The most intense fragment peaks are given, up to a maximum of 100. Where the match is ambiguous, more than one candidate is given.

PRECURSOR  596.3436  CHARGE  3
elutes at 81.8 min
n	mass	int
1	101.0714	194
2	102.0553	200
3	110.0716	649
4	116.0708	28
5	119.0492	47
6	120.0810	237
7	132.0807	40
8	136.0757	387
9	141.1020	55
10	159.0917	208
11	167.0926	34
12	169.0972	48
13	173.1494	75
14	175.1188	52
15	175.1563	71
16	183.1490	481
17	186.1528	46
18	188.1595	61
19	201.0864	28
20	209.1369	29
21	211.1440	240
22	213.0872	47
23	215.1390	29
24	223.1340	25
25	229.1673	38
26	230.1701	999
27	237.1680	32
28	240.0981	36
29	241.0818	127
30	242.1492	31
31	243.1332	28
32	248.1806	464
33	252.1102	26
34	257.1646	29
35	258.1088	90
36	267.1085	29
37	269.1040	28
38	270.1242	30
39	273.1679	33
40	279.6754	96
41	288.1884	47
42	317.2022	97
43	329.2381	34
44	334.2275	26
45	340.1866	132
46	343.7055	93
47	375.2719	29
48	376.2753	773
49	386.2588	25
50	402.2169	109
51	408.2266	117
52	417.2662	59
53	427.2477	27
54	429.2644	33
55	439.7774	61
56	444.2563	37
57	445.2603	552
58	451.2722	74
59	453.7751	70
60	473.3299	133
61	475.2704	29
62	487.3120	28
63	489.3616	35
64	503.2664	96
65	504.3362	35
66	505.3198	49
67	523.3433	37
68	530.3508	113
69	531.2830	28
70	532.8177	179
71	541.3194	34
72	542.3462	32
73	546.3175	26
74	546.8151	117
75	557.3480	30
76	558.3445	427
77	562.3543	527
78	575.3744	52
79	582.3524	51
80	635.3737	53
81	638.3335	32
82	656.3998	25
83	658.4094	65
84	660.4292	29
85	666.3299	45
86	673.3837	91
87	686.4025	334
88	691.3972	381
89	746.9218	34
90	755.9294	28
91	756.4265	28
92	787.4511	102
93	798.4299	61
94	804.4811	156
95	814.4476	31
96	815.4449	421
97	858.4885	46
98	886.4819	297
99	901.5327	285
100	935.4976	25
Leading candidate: (+229.16)-SQLQEAPLEWK(+229.16) (99%)
Modifications: a TMT 6/10/11-plex tag on the N-terminus and a TMT 6/10/11-plex tag on K11
Error: +3.3 ppm
Bonds covered: 10 of 10
From protein: Fibrinogen alpha chain (FGA, P02672)
Species: Bos taurus
Ions assigned: y1+ (376.2753), y2+ (562.3543), y3+ (691.3972), y4+ (804.4811), y5+ (901.5327), y5++ (451.2722), b1+ (317.2022), b2+ (445.2603), b3+ (558.3445), b4+ (686.4025), b5+ (815.4449), b6+ (886.4819), y2-NH3++ (273.1679), y3-H2O+ (673.3837), y4-NH3+ (787.4511), b2-H2O+ (427.2477), b3-NH3+ (541.3194), a2+ (417.2662), a3+ (530.3508), a4+ (658.4094), a6+ (858.4885), int. AP-CO (141.1020), int. AP (169.0972), int. PL-CO (183.1490), int. EA (201.0864), int. PL (211.1440), int. LE-CO (215.1390), int. QE-H2O (240.0981), int. QL (242.1492), int. LE (243.1332), int. QE (258.1088), int. PLE (340.1866), immonium Q (101.0714), immonium E (102.0553), immonium W (159.0917), intact tag (230.1701)

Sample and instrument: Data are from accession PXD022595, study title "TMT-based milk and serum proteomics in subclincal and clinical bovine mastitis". Species: Bos taurus. The sample: material: serum. The peptides come from proteins digested with trypsin. Acquired on Q Exactive.